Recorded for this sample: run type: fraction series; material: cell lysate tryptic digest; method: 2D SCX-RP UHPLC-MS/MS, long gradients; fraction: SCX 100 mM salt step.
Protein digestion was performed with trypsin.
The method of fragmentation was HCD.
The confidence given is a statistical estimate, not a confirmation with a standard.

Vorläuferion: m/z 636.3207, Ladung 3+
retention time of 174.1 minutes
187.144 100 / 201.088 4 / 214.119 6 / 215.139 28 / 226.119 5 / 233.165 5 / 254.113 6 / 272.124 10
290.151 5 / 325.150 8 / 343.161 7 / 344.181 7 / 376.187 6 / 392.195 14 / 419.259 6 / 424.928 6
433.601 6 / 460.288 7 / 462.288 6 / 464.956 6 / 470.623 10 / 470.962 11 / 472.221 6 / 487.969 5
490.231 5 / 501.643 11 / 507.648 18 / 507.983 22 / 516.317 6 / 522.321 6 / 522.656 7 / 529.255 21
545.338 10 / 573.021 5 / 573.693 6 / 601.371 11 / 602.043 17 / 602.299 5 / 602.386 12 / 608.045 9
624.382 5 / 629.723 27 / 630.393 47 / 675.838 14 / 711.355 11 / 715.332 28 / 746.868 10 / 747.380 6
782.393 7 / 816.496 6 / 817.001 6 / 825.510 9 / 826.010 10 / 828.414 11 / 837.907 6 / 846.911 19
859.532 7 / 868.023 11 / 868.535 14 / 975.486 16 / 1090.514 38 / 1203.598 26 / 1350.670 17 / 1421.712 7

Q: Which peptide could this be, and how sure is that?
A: TLQ[+0.9840]AAAFLDFLWHNMK
Match confidence: 0.99

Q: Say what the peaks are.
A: 187.14 = a2+, 1090.51 = y8+, 215.14 = b2+, 715.33 = y5+, 1203.60 = y9+, 529.26 = y4+, 846.91 = y14++, 1350.67 = y10+, 975.49 = y7+, 675.84 = y10++, 392.20 = y3+, 711.36 = y11++, 828.41 = y6+, 272.12 = int. Q[+0.9840]AA, 746.87 = y12++, 782.39 = y13++, 1421.71 = y11+, 344.18 = b3+, 343.16 = int. Q[+0.9840]AAA, 376.19 = int. FLD, 837.91 = y14-H2O++, 214.12 = int. AAA, 290.15 = int. AAF, 602.30 = y9++, 201.09 = int. Q[+0.9840]A

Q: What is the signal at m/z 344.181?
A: The ion observed at m/z 344.181 is b3+. It represents the first 3 residues (TLQ), charge 1+.